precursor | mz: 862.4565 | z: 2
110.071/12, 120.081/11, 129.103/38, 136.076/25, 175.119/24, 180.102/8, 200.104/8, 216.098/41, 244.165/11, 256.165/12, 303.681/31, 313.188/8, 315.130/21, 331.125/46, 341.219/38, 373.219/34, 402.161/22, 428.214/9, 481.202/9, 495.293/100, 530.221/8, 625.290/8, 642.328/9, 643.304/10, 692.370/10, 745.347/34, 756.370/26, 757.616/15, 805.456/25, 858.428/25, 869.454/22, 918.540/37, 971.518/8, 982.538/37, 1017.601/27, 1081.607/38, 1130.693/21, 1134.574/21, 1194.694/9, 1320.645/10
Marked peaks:
y_2 +PK	244.165
y_3 +P	341.219
y_5 +PG	495.293
y_6 +M[Oxidation]	642.328
y_7 +N	756.370
y_8 +L	869.454
y_9 +L	982.538
y_10 +V	1081.607
y_11 +L	1194.694
b_2 +SQ	216.098
b_3 +D	331.125
b_4 +A	402.161
b_5 +Q	530.221
b_6 +L	643.304
y_1-18	129.103
y_7-64	692.370
y_8-64	805.456
y_9-64	918.540
y_11-64	1130.693
b_6-18	625.290
internal-AQ	200.104
internal-AQL	313.188
internal-QDA	315.130
internal-DAQL	428.214
Top candidate: SQDAQLVLLNM[Oxidation]PGPPK (confident, 99%)
Modified residues: oxidation on M11 | Theoretical neutral mass: 1722.8975 Da | Precursor mass error: +0.6 ppm | Bonds covered: 12 of 15 | Source protein: Solute carrier family 12 member 7 (SLC12A7, Q9Y666) | Protein positions: 1031-1046

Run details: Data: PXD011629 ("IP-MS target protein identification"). Sample details: material: SDS-PAGE gel band of immunoprecipitate; treatment: immunoprecipitation with monoclonal antibody; extract: antibody pull-down, in-gel digest. Digested with trypsin. For these spectra the fragmentation method was HCD.